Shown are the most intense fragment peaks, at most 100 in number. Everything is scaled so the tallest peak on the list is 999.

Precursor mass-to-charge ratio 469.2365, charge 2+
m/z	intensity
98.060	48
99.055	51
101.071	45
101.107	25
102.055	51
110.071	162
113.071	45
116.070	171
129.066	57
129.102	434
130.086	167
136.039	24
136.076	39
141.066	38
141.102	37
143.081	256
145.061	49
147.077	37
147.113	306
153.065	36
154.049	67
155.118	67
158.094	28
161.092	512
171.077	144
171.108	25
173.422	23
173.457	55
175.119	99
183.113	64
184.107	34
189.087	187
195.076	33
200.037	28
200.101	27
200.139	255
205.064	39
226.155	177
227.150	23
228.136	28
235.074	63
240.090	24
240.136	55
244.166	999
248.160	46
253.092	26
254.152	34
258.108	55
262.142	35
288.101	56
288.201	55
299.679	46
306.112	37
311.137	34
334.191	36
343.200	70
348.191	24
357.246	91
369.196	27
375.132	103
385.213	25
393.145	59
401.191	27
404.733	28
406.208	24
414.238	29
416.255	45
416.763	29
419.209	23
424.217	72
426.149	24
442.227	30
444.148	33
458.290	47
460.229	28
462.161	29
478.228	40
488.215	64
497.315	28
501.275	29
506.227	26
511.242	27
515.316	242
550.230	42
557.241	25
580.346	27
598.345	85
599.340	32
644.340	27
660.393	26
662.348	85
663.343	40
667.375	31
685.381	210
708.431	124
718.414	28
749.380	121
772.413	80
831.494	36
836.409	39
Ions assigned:
147.113  y1
244.166  y2
357.246  y3
458.290  y4
515.316  y5
662.348  y6
749.380  y7
836.409  y8
189.087  b2
129.102  y1-18
130.086  y1-17
226.155  y2-18
497.315  y5-18
644.340  y6-18
685.381  y7-64
772.413  y8-64
171.077  b2-18
258.108  b3-18
462.161  b5-18
161.092  a2
460.229  parent-18^2
288.101  internal M(ox)GT-18
306.112  internal M(ox)GT
101.107  imm K
Proposed peptide: TSSM(ox)GTLPK [confident, 99%]
Mods: oxidation on M4
Elemental formula: C38H68N10O15S
Calculated mass: 936.4586 Da
Intensity explained: 52%
Bonds covered: 8 of 8
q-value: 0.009
Protein: Hydroxymethylglutaryl-CoA lyase, mitochondrial (Hmgcl, P38060)
Position in protein: 23-31
Species: Mus musculus
Cleavage: one end was not made by the enzyme
Stretches of unproven order: none

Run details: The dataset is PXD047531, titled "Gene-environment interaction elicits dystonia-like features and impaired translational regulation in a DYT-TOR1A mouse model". Sample source (organism): Mus musculus. The study tests whether a peripheral nerve crush injury triggers dystonia-like movement in mice carrying the DYT-TOR1A knock-in mutation, compared with wild-type mice. Cortex, striatum and cerebellum from injured and naive animals were profiled by proteomics as part of a multi-omic analysis. Recorded for this sample: material: cerebral cortex; treatment: naive (no nerve injury); fraction: 5. The protein sample was treated with trypsin for digestion. Acquired on Orbitrap Fusion with HCD.